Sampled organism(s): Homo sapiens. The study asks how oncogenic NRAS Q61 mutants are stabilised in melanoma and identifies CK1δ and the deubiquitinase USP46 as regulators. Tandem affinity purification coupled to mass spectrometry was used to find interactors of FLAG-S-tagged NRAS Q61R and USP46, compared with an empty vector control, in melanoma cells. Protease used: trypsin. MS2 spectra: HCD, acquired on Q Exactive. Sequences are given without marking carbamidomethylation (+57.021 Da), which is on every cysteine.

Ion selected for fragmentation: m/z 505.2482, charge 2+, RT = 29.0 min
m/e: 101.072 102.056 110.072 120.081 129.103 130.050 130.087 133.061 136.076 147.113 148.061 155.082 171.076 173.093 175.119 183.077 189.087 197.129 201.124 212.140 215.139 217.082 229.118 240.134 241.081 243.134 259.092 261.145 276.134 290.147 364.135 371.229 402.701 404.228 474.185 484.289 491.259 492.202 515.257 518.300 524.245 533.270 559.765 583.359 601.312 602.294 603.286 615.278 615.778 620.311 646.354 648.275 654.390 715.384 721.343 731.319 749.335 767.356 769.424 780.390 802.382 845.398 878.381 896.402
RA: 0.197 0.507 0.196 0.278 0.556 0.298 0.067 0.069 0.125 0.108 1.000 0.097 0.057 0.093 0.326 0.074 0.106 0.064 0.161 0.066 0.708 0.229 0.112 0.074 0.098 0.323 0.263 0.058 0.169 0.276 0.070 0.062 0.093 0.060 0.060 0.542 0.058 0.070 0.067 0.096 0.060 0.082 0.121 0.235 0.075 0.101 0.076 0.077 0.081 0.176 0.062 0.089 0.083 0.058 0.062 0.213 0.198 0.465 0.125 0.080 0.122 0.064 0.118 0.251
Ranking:
1. IEKFQSEE	firm, 99%
Error: +5.4 ppm
Bond coverage: 6 of 7
Peptide ends: one end was not made by the enzyme
Fragment assignments:
y1 148.061
y3 364.135
y6 767.356
y7 896.402
b2 243.134
b3 371.229
b4 518.300
b5 646.354
y1-H2O 130.050
y2-H2O 259.092
y4-H2O 474.185
b6-H2O 715.384
b7-NH3 845.398
a2 215.139
int(SE-CO) 189.087
int(SE) 217.082
int(FQ) 276.134
int(KFQ) 404.228
int(KFQS) 491.259
int(EKFQ) 533.270
imm Q 101.072
imm E 102.056
imm F 120.081